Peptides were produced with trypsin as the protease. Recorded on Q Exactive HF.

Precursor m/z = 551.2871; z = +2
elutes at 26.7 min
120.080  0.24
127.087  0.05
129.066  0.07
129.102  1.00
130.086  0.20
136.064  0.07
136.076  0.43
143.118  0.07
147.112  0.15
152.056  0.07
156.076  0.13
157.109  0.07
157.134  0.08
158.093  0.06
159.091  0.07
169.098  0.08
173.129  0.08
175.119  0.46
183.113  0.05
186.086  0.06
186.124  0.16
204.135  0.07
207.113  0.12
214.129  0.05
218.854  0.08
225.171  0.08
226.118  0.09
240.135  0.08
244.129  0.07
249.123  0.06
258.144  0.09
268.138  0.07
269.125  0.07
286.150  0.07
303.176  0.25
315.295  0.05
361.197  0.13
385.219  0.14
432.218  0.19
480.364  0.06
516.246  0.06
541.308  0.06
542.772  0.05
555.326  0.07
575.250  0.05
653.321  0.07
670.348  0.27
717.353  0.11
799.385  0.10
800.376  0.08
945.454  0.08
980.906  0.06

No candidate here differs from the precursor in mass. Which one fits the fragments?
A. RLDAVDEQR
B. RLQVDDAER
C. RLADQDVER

A, sequence RLDAVDEQR. Count the b and y ions that match: 9 for A, 2 for B and 2 for C.

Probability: 0.99
Labelled peaks: y1-H2O+ (157.109) | y1-NH3+ (158.093) | y1+ (175.119) | y2-NH3+ (286.150) | y2+ (303.176) | b3+ (385.219) | y3+ (432.218) | parent-NH3++ (542.772) | b5+ (555.326) | b6-NH3+ (653.321) | b6+ (670.348) | y6+ (717.353) | b7+ (799.385) | y8+ (945.454)